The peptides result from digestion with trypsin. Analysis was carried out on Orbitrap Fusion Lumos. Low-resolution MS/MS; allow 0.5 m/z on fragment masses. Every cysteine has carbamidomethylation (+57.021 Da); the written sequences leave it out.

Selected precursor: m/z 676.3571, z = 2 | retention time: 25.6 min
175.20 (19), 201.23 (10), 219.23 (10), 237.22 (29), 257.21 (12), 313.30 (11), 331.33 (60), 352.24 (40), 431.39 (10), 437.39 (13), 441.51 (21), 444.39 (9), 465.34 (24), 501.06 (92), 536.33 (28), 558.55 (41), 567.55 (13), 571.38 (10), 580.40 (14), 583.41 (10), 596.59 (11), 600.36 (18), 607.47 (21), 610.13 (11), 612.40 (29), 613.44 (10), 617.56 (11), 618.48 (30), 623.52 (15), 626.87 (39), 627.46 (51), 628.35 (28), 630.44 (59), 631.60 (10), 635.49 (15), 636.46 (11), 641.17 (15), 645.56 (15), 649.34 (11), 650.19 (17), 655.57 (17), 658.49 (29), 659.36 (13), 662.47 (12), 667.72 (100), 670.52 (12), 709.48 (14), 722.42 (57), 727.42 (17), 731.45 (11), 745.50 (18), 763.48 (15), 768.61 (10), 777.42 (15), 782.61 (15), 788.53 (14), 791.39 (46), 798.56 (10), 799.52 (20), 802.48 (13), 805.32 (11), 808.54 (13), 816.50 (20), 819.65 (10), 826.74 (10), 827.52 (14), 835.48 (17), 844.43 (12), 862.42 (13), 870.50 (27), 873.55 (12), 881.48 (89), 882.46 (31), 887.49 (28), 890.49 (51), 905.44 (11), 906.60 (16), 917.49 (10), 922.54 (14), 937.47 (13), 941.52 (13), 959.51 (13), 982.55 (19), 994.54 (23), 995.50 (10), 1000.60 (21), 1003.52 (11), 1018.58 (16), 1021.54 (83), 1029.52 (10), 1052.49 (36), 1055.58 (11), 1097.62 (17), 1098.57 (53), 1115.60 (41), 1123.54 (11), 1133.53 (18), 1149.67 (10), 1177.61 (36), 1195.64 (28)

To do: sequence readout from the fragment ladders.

Since the precursor at m/z 676.3571 has charge 2+, its neutral mass is 1350.700 Da.

The y ions, taken from the C-terminus, build up from water plus a proton (19.018):
y1 175.20: +156.18 = R
y2 331.33: +156.13 = R
y? 630.44: +299.11 = a gap that could be L/I + W
y? 745.50: +115.06 = D
y? 816.50: +71.00 = A
y? 887.49: +70.99 = A
y? 1000.60: +113.11 = L/I
y? 1115.60: +115.00 = D
Last y ion to MH+: 236.11 = a gap that could be H + V

b ions: N-terminus first, starting mass one proton (1.007):
b2 237.22: +236.21 = a gap that could be H + V
b3 352.24: +115.02 = D
b4 465.34: +113.10 = L/I
b5 536.33: +70.99 = A
b6 607.47: +71.14 = A
b7 722.42: +114.95 = D
b8 835.48: +113.06 = L/I
b9 906.60: +71.12 = A
b10 1021.54: +114.94 = D
b11 1177.61: +156.07 = R
MH+ minus water minus the last b ion: 156.09 = R

Putting the steps together: [gap 236.21]DLAADLADRR. This is not a full sequence. Mass does not tell L from I, so L stands for either.

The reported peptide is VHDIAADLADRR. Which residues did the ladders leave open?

236.21 = VH (calculated 236.127)
The whole peptide comes to 1350.700 Da, against 1350.700 measured.

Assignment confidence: 0.99
Fragment assignments: 175.20 (y1) | 219.23 (b2-H2O) | 237.22 (b2) | 313.30 (y2-H2O) | 331.33 (y2) | 352.24 (b3) | 437.39 (a4) | 444.39 (y8++) | 465.34 (b4) | 501.06 (y9++) | 536.33 (b5) | 558.55 (y10++) | 607.47 (b6) | 612.40 (y5-H2O) | 626.87 (y11++) | 630.44 (y5) | 631.60 (y5 isotope) | 667.72 (precursor-H2O++) | 722.42 (b7) | 727.42 (y6-H2O) | 745.50 (y6) | 816.50 (y7) | 835.48 (b8) | 870.50 (y8-NH3) | 887.49 (y8) | 906.60 (b9) | 982.55 (y9-H2O) | 1000.60 (y9) | 1003.52 (b10-H2O) | 1021.54 (b10) | 1097.62 (y10-H2O) | 1115.60 (y10) | 1177.61 (b11)